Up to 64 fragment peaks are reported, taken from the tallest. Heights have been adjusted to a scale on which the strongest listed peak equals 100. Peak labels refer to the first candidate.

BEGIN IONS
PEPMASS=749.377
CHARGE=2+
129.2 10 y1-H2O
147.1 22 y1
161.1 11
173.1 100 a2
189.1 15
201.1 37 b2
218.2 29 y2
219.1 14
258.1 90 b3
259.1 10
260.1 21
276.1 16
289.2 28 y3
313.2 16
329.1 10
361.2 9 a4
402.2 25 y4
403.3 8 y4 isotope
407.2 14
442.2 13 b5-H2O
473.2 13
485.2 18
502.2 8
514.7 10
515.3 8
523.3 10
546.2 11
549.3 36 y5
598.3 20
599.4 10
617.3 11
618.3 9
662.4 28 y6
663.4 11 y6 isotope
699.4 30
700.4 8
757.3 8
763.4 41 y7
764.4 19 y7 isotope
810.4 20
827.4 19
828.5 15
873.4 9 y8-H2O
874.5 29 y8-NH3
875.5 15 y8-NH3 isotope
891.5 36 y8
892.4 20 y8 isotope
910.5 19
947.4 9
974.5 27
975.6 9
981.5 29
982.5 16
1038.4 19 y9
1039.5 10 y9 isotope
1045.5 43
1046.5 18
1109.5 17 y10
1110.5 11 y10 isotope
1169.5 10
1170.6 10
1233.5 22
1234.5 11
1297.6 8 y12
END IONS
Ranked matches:
* SIGMAM(ox)QTLM(ox)LAAK (99%)
PTMs: oxidation on M6 and oxidation on M10
Molecular formula: C62H112N16O20S3
Cleavages seen: 12 of 13
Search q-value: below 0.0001
Species: Trichodesmium erythraeum

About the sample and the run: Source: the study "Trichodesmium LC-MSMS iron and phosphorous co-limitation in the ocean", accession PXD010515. Organism: Trichodesmium erythraeum IMS101. Trichodesmium erythraeum IMS101 was grown under replete, iron-limited, phosphorus-limited and Fe/P co-limited conditions. Cell lines had been selected under 380 or 750 ppm CO2 for about 7 years. The study compares label-free proteomes across nutrient and CO2 treatments with three biological replicates each. Experimental condition: strain: IMS101. Digest: trypsin. The mass spectrometer used for acquisition was Orbitrap Fusion. Low-resolution MS/MS; allow 0.5 m/z on fragment masses.